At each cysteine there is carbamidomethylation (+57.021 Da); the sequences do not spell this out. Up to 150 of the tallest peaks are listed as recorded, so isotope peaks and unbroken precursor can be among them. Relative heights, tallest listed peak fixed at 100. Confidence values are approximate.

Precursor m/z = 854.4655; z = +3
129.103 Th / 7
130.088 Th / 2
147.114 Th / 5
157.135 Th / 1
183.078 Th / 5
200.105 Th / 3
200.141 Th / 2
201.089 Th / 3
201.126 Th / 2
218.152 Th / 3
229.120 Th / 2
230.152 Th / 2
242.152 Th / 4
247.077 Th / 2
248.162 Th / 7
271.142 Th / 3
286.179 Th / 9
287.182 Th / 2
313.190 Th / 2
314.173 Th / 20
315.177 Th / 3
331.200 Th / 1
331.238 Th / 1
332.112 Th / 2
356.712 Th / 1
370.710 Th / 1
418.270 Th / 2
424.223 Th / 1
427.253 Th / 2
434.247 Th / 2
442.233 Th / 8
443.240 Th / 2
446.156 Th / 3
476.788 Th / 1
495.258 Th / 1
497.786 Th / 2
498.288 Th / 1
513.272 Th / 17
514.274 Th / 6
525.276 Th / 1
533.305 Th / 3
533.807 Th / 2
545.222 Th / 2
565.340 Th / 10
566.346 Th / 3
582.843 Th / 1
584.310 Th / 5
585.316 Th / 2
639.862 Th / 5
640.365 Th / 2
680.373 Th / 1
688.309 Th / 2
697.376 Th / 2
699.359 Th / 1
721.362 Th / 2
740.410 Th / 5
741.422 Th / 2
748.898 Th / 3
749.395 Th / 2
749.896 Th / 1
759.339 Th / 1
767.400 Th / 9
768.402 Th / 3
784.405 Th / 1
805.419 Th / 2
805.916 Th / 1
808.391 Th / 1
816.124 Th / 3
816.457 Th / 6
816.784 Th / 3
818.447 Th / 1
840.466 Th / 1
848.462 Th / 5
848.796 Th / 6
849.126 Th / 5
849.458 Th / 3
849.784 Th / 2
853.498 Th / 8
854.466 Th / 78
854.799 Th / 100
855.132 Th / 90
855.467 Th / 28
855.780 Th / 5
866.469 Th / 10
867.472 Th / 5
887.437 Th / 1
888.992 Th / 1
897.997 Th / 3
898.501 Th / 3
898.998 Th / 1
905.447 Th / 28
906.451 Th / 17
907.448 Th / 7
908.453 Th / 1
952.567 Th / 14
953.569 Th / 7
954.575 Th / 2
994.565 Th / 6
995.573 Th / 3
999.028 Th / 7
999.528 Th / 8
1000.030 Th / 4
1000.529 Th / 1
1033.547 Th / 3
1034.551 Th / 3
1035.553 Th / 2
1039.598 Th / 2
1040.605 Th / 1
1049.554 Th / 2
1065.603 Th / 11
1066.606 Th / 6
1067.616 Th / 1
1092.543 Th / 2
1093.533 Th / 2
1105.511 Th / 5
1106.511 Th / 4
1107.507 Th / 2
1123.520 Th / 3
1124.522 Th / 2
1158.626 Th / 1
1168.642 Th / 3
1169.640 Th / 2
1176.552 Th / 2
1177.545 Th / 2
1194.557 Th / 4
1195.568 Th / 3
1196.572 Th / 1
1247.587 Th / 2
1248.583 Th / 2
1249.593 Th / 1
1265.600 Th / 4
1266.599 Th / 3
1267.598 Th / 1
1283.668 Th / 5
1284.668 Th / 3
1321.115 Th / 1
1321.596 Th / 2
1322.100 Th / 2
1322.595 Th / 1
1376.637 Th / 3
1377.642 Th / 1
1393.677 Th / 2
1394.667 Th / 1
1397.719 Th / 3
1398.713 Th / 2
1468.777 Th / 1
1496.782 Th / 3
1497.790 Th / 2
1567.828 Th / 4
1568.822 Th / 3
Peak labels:
y1 147.114
y2 248.162
y4 418.270
y5 565.340
y6 680.373
y7 767.400
y8 866.469
y9 994.565
y9++ 497.786
y10 1065.603
y10++ 533.305
y11++ 582.843
y12++ 639.862
y13++ 697.376
y15++ 805.419
y23+++ 816.124
b2 229.120
b7 740.410
b7++ 370.710
b8++ 427.253
b9 952.567
b9++ 476.788
b10 1039.598
b11 1168.642
b12 1283.668
b13 1397.719
b13++ 699.359
b14 1496.782
b14++ 748.898
b15 1567.828
b16++ 848.462
b17++ 897.997
b19++ 999.028
y1-H2O 129.103
y1-NH3 130.088
y2-H2O 230.152
b17-H2O++ 888.992
a2 201.126
p+++ 854.466
internal AK 200.141
internal SED 332.112
internal SEDN 446.156
y9++ iso1 498.288
y10++ iso1 533.807
y5 iso1 566.346
y12++ iso1 640.365
b14++ iso1 749.395
b14++ iso2 749.896
y7 iso1 768.402
y15++ iso1 805.916
y23+++ iso1 816.457
y23+++ iso2 816.784
p+++ iso1 854.799
p+++ iso2 855.132
p+++ iso3 855.467
y8 iso1 867.472
b17++ iso1 898.501
b17++ iso2 898.998
b9 iso1 953.569
b9 iso2 954.575
y9 iso1 995.573
b19++ iso1 999.528
b19++ iso2 1000.030
b19++ iso3 1000.529
b10 iso1 1040.605
y10 iso1 1066.606
y10 iso2 1067.616
b11 iso1 1169.640
b12 iso1 1284.668
b13 iso1 1398.713
b14 iso1 1497.790
b15 iso1 1568.822
Top candidate: DLAARNVLVSEDNVAKVSDFGLTK [firm]
Calculated monoisotopic mass: 2560.3497 Da
Mass error: +9.7 ppm
Explained intensity: 66%
Cleavages seen: 18 of 23
Source protein: Tyrosine-protein kinase CSK (CSK, P41240)
Position in protein: 314-337
Protein's organism: Homo sapiens
Order not fixed by the main ion series: A3-V7, G21-L22

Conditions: The material is from Homo sapiens. Proteins were digested with trypsin. For these spectra the fragmentation method was HCD.